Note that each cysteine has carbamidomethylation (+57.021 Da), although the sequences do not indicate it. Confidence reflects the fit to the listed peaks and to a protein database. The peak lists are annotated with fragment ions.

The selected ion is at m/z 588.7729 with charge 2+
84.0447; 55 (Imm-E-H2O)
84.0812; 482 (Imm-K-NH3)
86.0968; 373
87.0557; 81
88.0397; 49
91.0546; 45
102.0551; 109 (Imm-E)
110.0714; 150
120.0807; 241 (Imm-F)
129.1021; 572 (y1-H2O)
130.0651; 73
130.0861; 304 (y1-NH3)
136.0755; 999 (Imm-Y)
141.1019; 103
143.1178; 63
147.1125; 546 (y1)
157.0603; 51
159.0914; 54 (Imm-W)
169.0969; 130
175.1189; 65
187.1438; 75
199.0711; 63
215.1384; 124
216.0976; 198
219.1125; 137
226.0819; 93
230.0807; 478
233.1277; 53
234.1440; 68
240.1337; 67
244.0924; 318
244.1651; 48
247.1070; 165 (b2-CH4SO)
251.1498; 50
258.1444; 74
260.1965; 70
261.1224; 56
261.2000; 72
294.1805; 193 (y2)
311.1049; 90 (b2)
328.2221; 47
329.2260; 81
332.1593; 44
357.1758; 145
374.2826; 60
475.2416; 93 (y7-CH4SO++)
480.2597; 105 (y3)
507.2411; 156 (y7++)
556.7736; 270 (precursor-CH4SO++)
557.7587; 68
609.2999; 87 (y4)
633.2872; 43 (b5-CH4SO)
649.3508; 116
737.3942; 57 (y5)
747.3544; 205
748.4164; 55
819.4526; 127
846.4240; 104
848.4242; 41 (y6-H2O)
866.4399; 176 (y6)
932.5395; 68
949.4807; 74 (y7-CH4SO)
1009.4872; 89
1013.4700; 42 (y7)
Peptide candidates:
1. YM[+15.9949]EKEWFK - 99%
Formula: C56H77N11O15S; Calculated mass: 1175.5321 Da; Mass error: -0.8 ppm; Bond coverage: 7 of 7; Neutral mass: 1175.531 Da

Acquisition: Experimental condition: organism: SEM1b microbial consortium (Ruminiclostridium thermocellum, Coprothermobacter proteolyticus, Methanothermobacter thermautotrophicus and others); material: cells from culture; medium: spruce cellulose medium; time: 18 h. Digestion was done with trypsin. Instrument: Q Exactive, HCD.